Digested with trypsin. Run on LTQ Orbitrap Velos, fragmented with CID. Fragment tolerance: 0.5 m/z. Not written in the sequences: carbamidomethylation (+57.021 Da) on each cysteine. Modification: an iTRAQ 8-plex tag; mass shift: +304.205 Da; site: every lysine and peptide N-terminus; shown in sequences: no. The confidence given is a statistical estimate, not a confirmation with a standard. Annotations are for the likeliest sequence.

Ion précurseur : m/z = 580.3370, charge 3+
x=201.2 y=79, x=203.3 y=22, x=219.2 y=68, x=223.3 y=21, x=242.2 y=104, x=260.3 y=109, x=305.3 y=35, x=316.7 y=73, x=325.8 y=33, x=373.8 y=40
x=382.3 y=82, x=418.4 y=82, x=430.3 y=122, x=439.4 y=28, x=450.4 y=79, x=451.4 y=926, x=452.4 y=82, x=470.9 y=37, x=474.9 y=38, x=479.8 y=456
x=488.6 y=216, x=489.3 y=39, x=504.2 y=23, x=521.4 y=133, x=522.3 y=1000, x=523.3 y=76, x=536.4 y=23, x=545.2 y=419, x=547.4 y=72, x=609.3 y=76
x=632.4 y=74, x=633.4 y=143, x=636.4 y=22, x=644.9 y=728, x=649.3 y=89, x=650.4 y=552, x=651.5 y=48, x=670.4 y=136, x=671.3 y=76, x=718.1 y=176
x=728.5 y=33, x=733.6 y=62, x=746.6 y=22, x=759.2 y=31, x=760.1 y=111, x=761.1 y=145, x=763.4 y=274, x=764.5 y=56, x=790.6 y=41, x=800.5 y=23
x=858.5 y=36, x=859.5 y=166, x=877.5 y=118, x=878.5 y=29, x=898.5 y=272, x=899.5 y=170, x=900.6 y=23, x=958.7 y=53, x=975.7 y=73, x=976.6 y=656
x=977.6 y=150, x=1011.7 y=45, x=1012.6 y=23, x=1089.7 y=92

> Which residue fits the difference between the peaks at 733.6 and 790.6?
Subtraction gives 57.0, which matches the residue mass of glycine (G) (57.0).

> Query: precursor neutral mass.
It comes to 1737.989 Da, via (m/z − 1.00728) × 3.

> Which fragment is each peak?
- 325.8: y3(2+)
- 382.3: y4(2+)
- 418.4: b1
- 430.3: b6-18(2+)
- 439.4: b6(2+)
- 451.4: y1
- 452.4: y1 M+1
- 479.8: b7-18(2+)
- 522.3: y2
- 523.3: y2 M+1
- 536.4: b8-18(2+)
- 545.2: b8(2+)
- 547.4: b2
- 609.3: b9(2+)
- 632.4: y3-18
- 633.4: y3-17
- 644.9: b10(2+)
- 650.4: y3
- 651.5: y3 M+1
- 733.6: b4
- 746.6: y4-17
- 763.4: y4
- 764.5: y4 M+1
- 790.6: b5
- 859.5: b6-18
- 877.5: b6
- 878.5: b6 M+1
- 976.6: b7
- 977.6: b7 M+1
- 1089.7: b8

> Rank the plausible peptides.
IEGEGSVLQAK
Confidence: 0.90
Not ruled out: n/a

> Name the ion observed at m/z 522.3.
m/z 522.3 is y2: the last 2 residues (AK), charge 1+.